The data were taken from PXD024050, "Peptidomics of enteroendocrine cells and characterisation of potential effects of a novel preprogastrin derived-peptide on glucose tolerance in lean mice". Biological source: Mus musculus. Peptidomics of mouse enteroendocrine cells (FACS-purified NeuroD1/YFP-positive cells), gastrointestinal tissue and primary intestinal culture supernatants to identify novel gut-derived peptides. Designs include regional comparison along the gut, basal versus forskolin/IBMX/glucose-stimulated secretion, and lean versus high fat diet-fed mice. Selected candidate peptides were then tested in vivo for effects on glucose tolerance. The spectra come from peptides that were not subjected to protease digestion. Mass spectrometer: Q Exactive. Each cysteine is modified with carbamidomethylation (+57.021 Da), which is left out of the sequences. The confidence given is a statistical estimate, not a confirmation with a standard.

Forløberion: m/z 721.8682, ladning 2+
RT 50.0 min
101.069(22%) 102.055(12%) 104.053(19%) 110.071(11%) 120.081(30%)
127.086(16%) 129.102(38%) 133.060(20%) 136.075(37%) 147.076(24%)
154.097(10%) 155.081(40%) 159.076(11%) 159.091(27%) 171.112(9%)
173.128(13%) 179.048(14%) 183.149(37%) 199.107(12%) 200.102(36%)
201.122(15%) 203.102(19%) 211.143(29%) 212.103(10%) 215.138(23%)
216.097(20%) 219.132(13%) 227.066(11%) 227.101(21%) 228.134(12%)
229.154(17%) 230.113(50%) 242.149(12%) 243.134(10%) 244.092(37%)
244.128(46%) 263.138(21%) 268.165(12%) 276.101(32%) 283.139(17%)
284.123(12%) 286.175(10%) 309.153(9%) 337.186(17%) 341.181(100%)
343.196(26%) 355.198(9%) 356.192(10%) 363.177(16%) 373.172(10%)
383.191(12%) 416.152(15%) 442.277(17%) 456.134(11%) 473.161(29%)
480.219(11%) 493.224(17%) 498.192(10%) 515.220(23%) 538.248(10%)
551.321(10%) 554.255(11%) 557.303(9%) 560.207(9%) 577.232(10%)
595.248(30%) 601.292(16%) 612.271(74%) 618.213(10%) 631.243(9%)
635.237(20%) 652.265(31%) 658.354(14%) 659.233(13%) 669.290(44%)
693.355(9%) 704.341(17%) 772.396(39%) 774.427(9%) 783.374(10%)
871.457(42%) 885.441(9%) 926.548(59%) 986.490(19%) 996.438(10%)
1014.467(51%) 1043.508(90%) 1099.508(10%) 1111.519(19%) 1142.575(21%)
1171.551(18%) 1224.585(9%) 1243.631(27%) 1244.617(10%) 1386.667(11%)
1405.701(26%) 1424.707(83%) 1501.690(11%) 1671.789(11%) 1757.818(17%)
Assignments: y3 +PGL (286.175) | y4 +R (442.277) | y5 +D (557.303) | y6 +T (658.354) | y7 +N (772.396) | y8 +V (871.457) | y9 +D (986.490) | y10 +G (1043.508) | y11 +V (1142.575) | y12 +T (1243.631) | b2 +QA (200.102) | y2-H2O (171.112) | y3-H2O (268.165) | b3-H2O (283.139) | b3-NH3 (284.123) | b4-NH3 (383.191) | b6-H2O (554.255) | a1 (101.069)
Proposed sequence: QATVGDVNTDRPGL - 0.99
Molecular formula: C59H99N19O23
Theoretical neutral mass: 1441.7161 Da
Precursor mass error: +4.0 ppm
Intensity explained: 19%
Source protein: Acyl-CoA-binding protein (Dbi, P31786)
Organism: Mus musculus
Neutral mass: 1441.722 Da
Stretches of unproven order: Q1-A2, P12-L14